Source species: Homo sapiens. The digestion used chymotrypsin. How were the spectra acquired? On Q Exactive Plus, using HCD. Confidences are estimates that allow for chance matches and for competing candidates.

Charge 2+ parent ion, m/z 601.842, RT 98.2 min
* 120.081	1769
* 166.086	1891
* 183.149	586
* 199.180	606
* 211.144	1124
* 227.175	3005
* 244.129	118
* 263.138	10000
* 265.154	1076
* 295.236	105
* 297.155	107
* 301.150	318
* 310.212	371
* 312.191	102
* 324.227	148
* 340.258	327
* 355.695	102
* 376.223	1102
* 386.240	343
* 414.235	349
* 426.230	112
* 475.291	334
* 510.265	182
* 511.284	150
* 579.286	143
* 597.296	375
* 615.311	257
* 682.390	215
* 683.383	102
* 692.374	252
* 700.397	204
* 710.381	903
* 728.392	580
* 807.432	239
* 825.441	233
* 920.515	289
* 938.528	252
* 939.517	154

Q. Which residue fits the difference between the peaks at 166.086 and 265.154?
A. The residue matching the gap of 99.068 is valine (V), residue mass 99.068.

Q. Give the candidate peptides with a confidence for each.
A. SGVGIGGSIPIVF
Conf.: 0.99

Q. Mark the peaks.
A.
- immonium F, 120.08
- y1, 166.09
- b3, 244.13
- y2, 265.15
- b4, 301.15
- PIV internal, 310.21
- IPI internal, 324.23
- a5, 386.24
- b5, 414.24
- y4, 475.29
- b7-H2O, 510.27
- b8-H2O, 597.30
- b8, 615.31
- a9, 700.40
- b9-H2O, 710.38
- b9, 728.39
- b10-H2O, 807.43
- b10, 825.44
- b11-H2O, 920.52
- b11, 938.53

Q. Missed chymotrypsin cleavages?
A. It has none.

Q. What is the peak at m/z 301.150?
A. What appears at m/z 301.150 is b4, namely the first 4 residues (SGVG), charge 1+.